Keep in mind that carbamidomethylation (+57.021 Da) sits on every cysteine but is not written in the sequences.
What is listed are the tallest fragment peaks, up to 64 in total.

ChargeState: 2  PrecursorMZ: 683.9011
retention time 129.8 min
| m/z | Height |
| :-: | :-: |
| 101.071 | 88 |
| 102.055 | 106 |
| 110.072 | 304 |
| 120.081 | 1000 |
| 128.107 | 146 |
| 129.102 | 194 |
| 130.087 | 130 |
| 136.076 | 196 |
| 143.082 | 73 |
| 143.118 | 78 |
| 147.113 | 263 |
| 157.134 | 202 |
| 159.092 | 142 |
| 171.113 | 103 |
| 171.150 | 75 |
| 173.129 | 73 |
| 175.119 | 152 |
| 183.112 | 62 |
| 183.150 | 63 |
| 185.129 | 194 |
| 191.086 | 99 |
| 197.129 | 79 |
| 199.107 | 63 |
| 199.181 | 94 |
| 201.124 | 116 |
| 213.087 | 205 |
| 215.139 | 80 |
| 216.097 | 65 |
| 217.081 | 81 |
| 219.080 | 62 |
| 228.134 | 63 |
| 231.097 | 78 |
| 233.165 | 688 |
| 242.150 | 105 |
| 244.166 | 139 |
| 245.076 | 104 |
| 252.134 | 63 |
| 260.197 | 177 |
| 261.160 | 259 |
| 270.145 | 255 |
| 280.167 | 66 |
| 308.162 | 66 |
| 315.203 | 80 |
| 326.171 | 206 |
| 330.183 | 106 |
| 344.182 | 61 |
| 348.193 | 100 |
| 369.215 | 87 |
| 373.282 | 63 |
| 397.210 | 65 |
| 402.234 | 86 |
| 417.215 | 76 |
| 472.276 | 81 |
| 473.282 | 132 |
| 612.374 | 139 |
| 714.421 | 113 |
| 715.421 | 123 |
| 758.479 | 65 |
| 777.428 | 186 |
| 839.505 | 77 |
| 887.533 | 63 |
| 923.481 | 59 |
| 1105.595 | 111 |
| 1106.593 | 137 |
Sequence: ETLALNLPTVAPK - 99%
Modified residues: none; Chemical formula: C62H107N15O19; Monoisotopic mass: 1365.7868 Da; Precursor error: +0.6 ppm; Share of listed intensity explained: 20%; Bond coverage: 7 of 12; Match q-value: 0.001
Peak annotations: [(147.113, "y1+"), (244.166, "y2+"), (315.203, "y3+"), (612.374, "y6+"), (839.505, "y8+"), (231.097, "b2+"), (344.182, "b3+"), (129.102, "y1-H2O+"), (130.087, "y1-NH3+"), (213.087, "b2-H2O+"), (326.171, "b3-H2O+"), (397.210, "b4-H2O+"), (102.055, "a1+")]
Probable second peptide in the scan: FLSMEATNVIIK, 2+, precursor 683.38. Ions: y2+ 260.197, b2+ 261.160, b3+ 348.193, y3+ 373.282, y7+ 758.479, y10+ 1105.595

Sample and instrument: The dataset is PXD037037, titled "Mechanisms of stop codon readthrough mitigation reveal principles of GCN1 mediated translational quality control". Organisms in this study: Caenorhabditis elegans and Homo sapiens. Proteins were subjected to digestion with trypsin. Acquired on Q Exactive HF with HCD.